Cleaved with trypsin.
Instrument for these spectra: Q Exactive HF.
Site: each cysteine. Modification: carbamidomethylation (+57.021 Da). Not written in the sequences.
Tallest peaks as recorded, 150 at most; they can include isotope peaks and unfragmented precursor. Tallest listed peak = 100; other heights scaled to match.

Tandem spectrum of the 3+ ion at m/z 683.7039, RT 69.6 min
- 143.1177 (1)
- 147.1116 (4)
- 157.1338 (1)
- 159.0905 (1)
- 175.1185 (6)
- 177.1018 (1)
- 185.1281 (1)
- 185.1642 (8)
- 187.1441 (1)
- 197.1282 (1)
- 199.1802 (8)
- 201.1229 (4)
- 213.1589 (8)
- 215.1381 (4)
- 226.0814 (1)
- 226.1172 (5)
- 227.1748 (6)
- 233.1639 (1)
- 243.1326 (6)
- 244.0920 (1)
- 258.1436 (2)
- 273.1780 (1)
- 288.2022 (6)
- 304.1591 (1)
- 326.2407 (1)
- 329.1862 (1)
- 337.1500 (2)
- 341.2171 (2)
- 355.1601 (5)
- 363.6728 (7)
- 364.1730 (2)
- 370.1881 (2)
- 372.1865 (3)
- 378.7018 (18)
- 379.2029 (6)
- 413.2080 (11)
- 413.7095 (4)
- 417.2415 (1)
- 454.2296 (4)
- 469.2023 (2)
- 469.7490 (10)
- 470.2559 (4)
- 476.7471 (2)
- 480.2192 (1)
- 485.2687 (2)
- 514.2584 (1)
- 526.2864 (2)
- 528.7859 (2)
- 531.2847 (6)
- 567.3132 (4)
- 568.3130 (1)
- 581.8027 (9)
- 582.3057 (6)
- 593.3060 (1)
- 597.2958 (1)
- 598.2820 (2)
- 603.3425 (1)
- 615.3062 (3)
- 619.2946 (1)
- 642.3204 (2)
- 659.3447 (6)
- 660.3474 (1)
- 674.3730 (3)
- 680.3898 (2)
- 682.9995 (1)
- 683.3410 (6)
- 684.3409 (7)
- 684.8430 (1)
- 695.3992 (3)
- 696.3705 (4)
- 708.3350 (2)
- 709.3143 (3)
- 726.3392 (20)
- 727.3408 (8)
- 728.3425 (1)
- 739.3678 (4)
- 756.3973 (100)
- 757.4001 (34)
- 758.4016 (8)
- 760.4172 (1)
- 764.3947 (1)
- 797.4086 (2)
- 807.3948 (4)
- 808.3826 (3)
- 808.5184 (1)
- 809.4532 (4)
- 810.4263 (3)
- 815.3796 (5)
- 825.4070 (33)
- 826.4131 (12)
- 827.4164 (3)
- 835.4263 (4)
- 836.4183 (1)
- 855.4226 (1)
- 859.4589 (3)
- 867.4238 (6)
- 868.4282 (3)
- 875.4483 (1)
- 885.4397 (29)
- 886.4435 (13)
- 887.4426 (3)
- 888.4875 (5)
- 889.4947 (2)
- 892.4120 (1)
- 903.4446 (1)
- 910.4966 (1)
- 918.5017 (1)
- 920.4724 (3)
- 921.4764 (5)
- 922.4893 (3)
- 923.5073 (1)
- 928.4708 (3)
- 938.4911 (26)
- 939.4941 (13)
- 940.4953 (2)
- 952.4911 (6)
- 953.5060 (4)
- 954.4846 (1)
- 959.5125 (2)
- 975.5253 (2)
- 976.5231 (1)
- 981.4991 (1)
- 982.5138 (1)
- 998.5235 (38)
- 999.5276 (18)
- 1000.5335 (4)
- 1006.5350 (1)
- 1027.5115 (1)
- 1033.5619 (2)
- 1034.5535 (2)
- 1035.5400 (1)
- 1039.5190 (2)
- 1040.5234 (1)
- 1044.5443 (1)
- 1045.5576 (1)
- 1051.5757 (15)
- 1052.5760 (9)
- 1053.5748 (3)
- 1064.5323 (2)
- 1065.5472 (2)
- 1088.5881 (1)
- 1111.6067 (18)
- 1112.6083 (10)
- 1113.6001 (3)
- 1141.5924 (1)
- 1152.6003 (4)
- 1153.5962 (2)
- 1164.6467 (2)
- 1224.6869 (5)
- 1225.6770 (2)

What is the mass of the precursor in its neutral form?
That works out to 2048.090 Da: (m/z − 1.00728) × 3.

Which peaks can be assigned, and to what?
[(756.40, "y6"), (998.52, "y8"), (757.40, "y6 isotope"), (825.41, "b7"), (885.44, "y7"), (938.49, "b8"), (726.34, "b6"), (1111.61, "y9"), (378.70, "y6++"), (999.53, "y8 isotope"), (1051.58, "b9"), (886.44, "y7 isotope"), (939.49, "b8 isotope"), (826.41, "b7 isotope"), (413.21, "b7++"), (1112.61, "y9 isotope"), (469.75, "b8++"), (1052.58, "b9 isotope"), (213.16, "int VL"), (185.16, "int VL-CO"), (727.34, "b6 isotope"), (758.40, "y6 2nd isotope"), (199.18, "int LI-CO"), (363.67, "b6++"), (288.20, "y2"), (531.28, "y4"), (379.20, "y6++ isotope"), (867.42, "y7-H2O"), (175.12, "y1"), (227.17, "int LI"), (659.34, "y5"), (243.13, "int IE"), (355.16, "b3-NH3"), (226.12, "b4-H2O++"), (1224.69, "y10"), (567.31, "int PEQVL"), (413.71, "b7++ isotope"), (215.14, "int IE-CO"), (739.37, "y6-NH3"), (807.39, "b7-H2O"), (454.23, "int PEQV"), (470.26, "int EQVL"), (1000.53, "y8 2nd isotope"), (709.31, "b6-NH3"), (868.43, "y7-H2O isotope"), (808.38, "b7-NH3"), (920.47, "b8-H2O"), (827.42, "b7 2nd isotope"), (372.19, "b3"), (1053.57, "b9 2nd isotope"), (887.44, "y7 2nd isotope"), (940.50, "b8 2nd isotope"), (341.22, "int QVL"), (526.29, "b9++"), (598.28, "b5"), (797.41, "a7"), (1034.55, "b9-NH3"), (1033.56, "b9-H2O"), (642.32, "y5-NH3"), (364.17, "b6++ isotope"), (469.20, "int EPQN"), (370.19, "y6-NH3++"), (708.34, "b6-H2O"), (568.31, "int PEQVL isotope"), (226.08, "b2-H2O"), (910.50, "a8"), (244.09, "b2"), (660.35, "y5 isotope"), (981.50, "y8-NH3"), (417.24, "y3"), (728.34, "b6 2nd isotope"), (514.26, "y4-NH3"), (326.24, "int VLI")]

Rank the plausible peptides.
(ac)-SNKPEQVLIIEPQNELR
Match confidence: near certain

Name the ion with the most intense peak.
Peak at m/z 756.3973, assigned y6: the last 6 residues (PQNELR), charge 1+.

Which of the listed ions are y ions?
y1, y2, y3, y4, y5, y6, y7, y8, y9 and y10.